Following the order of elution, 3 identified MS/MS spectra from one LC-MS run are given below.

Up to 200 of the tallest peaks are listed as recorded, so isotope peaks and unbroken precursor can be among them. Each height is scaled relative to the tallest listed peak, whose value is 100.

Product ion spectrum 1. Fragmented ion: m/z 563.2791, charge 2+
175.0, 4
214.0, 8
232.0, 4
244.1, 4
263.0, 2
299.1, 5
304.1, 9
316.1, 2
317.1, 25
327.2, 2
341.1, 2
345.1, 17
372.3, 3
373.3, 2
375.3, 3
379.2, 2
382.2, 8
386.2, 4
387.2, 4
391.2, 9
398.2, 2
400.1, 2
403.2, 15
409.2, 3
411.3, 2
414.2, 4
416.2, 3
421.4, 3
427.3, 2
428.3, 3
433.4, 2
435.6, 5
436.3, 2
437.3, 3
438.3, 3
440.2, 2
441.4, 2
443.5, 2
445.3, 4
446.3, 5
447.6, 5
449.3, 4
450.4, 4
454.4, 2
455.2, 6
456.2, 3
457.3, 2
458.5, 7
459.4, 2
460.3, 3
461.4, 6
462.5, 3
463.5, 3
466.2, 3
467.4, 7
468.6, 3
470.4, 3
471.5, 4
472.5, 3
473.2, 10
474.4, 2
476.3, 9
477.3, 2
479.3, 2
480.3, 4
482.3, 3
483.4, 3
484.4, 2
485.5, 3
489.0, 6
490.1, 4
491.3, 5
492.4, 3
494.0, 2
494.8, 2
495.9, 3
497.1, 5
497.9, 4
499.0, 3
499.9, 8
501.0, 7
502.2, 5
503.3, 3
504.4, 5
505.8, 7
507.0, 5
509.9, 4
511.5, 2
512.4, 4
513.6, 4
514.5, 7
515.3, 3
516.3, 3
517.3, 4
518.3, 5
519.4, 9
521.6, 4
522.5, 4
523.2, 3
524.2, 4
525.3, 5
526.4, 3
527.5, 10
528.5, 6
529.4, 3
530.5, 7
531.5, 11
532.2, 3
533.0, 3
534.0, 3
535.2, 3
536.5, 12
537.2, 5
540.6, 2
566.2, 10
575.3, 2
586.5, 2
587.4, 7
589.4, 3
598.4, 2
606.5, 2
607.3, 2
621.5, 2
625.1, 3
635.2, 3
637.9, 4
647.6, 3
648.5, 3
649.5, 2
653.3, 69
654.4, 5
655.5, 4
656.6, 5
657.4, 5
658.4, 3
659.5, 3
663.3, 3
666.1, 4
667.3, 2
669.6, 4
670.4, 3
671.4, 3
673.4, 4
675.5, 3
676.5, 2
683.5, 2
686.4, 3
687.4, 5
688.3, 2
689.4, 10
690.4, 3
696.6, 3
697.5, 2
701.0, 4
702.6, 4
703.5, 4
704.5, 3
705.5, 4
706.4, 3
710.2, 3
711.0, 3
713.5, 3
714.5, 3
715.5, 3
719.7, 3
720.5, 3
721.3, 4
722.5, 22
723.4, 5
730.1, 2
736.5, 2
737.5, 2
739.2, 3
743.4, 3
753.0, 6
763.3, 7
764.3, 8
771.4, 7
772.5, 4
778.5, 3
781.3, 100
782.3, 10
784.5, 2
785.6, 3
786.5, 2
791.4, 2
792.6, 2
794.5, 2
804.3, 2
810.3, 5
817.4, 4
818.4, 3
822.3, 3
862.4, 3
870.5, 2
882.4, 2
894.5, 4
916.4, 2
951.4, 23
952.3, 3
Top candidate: SSGIQSYVER
Match confidence: 99%
Identified fragments: y6 at 781.3; y5 at 653.3; a4 at 317.1; y8 or b9 at 951.4; b4 at 345.1; y3 at 403.2; b5 at 473.2; y6 isotope at 782.3; y4 at 566.2; y2 at 304.1; y8^2 at 476.3; y6^2 at 391.2; y6-NH3 at 764.3; b3-H2O at 214.0; b5-H2O at 455.2; y5 isotope at 654.4; b8 at 822.3; b5 isotope at 474.4

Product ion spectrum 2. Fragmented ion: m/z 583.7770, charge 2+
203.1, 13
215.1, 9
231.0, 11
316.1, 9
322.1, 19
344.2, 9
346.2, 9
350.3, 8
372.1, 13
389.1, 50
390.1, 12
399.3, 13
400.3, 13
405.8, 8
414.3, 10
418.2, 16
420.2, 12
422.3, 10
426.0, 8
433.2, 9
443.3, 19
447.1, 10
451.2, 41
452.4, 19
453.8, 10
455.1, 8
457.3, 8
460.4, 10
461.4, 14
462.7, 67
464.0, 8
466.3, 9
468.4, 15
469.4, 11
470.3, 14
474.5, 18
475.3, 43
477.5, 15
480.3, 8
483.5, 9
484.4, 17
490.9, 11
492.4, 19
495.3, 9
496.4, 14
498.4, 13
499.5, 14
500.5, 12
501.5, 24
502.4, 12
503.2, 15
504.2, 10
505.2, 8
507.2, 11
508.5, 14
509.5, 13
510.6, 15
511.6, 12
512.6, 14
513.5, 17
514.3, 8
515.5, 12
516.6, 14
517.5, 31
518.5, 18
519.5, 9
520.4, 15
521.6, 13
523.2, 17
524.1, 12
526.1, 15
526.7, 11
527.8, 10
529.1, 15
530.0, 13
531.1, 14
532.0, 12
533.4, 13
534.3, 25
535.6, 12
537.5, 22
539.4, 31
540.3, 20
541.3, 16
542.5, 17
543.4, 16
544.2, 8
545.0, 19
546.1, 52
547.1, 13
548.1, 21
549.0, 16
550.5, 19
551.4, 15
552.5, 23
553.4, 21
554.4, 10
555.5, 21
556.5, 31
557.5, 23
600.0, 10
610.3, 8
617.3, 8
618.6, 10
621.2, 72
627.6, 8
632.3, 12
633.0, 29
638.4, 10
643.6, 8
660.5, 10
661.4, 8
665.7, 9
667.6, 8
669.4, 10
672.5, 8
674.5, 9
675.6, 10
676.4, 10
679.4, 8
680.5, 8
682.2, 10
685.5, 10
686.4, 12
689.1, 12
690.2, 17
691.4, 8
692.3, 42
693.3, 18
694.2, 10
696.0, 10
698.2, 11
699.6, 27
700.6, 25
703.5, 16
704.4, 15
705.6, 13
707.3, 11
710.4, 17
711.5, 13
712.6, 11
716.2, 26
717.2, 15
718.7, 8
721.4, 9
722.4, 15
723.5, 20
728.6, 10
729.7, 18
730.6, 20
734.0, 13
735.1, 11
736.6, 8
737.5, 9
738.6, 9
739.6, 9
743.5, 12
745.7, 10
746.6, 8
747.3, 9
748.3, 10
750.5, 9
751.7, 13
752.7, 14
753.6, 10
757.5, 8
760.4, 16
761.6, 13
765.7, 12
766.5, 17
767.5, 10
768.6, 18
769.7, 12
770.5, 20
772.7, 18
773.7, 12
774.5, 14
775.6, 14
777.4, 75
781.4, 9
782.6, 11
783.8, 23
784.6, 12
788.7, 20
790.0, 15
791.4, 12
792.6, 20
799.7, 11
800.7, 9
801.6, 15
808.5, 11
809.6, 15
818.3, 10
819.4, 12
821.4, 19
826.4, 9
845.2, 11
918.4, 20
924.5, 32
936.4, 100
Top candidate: VMDEAGLEFR
Match confidence: 99%
Identified fragments: y8 at 936.4; y5 at 621.2; b5 at 546.1; b4 at 475.3; y6 at 692.3; y3 at 451.2; y2 at 322.1; y7 at 821.4; y6 isotope at 693.3; b5 isotope at 547.1; a2 at 203.1; b2 at 231.0; a4 at 447.1

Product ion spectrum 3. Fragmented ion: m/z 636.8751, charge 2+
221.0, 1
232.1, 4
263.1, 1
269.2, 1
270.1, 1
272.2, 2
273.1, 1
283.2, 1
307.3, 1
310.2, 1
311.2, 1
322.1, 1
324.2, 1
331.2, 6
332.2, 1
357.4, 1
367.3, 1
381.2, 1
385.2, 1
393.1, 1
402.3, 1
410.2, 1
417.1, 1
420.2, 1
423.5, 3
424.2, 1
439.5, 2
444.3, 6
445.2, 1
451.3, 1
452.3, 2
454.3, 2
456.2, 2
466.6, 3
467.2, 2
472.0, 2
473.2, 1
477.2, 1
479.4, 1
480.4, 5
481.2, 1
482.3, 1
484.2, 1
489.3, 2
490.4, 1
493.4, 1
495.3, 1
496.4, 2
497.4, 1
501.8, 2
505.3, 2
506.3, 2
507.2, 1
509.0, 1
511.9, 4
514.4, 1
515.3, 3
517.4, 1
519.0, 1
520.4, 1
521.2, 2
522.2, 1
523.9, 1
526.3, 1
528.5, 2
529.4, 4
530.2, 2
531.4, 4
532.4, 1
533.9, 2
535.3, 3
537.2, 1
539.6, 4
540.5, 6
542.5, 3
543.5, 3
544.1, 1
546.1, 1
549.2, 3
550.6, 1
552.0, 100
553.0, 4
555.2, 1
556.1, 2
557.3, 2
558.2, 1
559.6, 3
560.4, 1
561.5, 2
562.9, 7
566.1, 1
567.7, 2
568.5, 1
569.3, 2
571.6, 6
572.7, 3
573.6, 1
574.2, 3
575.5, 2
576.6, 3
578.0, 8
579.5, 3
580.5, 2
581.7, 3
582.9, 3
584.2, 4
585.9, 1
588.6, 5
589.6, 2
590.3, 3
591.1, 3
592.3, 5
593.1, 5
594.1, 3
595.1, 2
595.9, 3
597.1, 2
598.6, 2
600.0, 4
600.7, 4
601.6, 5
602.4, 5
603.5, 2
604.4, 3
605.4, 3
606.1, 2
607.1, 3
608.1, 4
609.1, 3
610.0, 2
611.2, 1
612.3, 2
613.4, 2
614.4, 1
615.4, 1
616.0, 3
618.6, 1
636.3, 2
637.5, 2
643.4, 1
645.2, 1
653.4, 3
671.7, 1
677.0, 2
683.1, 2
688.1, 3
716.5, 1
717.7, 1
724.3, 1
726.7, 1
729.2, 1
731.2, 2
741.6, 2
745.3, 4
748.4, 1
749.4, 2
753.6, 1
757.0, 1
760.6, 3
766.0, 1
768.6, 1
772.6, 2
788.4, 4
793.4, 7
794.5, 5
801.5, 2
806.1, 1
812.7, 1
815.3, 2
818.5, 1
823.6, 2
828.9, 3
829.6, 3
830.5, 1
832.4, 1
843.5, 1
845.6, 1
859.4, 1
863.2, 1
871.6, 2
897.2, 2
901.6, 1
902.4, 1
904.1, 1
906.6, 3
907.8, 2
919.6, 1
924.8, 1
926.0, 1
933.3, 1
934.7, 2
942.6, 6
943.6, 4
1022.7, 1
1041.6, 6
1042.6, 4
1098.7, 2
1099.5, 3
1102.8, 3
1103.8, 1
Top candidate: GLPVLYWLVGR
Match confidence: 99%
Identified fragments: y9^2 at 552.0; y6 at 793.4; b9 at 1041.6; y3 at 331.2; b8 at 942.6; y4 at 444.3; b5 at 480.4; y6 isotope at 794.5; y2 at 232.1; b9 isotope at 1042.6; y7 at 906.6; b10 at 1098.7; y4 isotope at 445.2; b5 isotope at 481.2

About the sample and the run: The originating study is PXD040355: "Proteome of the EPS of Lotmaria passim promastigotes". The study characterises the protein composition of extracellular polymeric substances (EPS) with extracellular vesicles secreted by promastigotes of the honeybee trypanosomatid parasite Lotmaria passim. EPS from late-log cultures was collected by ultracentrifugation and profiled by LC-MS/MS, and the protein list was compared with published vesicle proteomes of other trypanosomatids. Sample conditions: organism: Lotmaria passim; material: extracellular polymeric substances with extracellular vesicles from promastigotes; time: late-log phase; extract: 100,000 x g ultracentrifugation pellet, in-gel trypsin digest. Proteolytic enzyme: trypsin. Acquisition details: instrument LTQ Orbitrap Velos, fragmentation CID. Fragment masses are of low resolution, good to about 0.5 m/z.